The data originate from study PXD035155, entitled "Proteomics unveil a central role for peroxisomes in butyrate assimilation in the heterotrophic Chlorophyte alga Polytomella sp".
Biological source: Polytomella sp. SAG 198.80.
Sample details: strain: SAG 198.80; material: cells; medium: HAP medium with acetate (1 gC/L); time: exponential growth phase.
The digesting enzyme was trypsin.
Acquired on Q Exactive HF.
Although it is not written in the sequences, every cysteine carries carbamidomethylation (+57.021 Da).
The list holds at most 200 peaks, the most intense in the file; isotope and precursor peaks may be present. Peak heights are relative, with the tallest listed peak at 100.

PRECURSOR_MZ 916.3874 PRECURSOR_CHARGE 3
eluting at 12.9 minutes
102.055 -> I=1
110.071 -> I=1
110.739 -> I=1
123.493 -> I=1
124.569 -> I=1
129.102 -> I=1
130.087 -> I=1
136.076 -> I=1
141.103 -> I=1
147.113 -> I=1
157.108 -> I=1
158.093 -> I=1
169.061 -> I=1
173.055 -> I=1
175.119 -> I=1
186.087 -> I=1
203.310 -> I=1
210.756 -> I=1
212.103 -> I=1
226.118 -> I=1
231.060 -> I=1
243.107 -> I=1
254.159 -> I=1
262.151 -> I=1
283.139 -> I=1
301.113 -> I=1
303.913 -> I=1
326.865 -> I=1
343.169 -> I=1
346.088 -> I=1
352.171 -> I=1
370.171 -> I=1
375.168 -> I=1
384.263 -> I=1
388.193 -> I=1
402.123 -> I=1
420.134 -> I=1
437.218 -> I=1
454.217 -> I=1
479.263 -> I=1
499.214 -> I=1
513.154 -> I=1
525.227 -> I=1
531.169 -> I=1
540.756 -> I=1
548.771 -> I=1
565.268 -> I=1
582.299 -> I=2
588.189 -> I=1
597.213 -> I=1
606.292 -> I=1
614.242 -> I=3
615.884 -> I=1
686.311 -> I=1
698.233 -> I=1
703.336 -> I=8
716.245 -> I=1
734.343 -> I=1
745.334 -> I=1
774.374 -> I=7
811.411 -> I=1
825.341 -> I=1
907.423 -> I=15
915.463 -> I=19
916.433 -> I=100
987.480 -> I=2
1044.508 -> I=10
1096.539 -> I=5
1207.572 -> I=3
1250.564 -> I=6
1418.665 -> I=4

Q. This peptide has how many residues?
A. A total of 28 residues.

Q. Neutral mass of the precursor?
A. 2746.140 Da, calculated as (m/z − 1.00728) × 3.

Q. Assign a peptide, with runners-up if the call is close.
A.
* DDDGQGQPQGSEDPNYGGGVAPGTADSR, probability 99%

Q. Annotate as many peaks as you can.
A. 102.055: Imm-E; 136.076: Imm-Y; 157.108: y1-18; 158.093: y1-17; 173.055: internal DG; 175.119: y1; 186.087: internal GQ; 212.103: internal PN; 226.118: internal QP; 231.060: b2; 243.107: internal GQG; 262.151: y2; 283.139: internal GQP; 301.113: internal DGQ; 343.169: y7-18^2; 346.088: b3; 352.171: y7^2; 370.171: internal PQGS; 375.168: internal PNY; 499.214: internal PQGSE; 513.154: b5-18; 531.169: b5; 588.189: b6; 614.242: internal PQGSED; 686.311: y7-17; 698.233: b7-18; 703.336: y7; 716.245: b7; 774.374: y8; 987.480: y11; 1044.508: y12; 1207.572: y13; 1418.665: y15

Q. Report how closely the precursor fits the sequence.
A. Using the theoretical m/z of 916.3852, one obtains an error of +2.4 ppm.

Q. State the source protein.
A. non-specific serine/threonine protein kinase (PPAR00522_LOCUS7759, A0A7S0UWP0, Polytomella parva), residues 311 to 338.